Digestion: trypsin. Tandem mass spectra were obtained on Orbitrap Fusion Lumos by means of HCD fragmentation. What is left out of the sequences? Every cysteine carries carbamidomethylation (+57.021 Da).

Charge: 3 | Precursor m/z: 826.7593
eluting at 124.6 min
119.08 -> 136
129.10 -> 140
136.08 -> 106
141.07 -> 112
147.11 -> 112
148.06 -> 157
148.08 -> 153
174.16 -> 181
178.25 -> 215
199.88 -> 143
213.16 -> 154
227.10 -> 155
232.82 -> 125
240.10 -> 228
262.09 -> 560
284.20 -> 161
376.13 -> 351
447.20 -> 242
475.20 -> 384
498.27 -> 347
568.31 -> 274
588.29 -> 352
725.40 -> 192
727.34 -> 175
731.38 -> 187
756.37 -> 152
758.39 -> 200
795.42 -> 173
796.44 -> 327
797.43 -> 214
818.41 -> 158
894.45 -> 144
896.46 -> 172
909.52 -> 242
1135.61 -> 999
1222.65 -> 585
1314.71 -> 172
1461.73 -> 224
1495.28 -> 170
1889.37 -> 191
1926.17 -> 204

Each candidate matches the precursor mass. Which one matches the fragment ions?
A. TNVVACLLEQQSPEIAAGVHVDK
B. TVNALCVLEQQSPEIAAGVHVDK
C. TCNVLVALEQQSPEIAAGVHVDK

Answer C: TCNVLVALEQQSPEIAAGVHVDK. In terms of matched b and y ions, the counts are 9 for A, 9 for B and 13 for C.

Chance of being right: 0.99
Matched peaks: y1-H2O+ (129.10) | y1+ (147.11) | internal VL (213.16) | internal PE (227.10) | b2+ (262.09) | internal LVA (284.20) | b3+ (376.13) | a4+ (447.20) | b4+ (475.20) | y4+ (498.27) | y11++ (568.31) | b5+ (588.29) | y7+ (725.40) | b7+ (758.39) | y8+ (796.44) | y9+ (909.52) | y11+ (1135.61) | y12+ (1222.65) | y14-NH3+ (1461.73)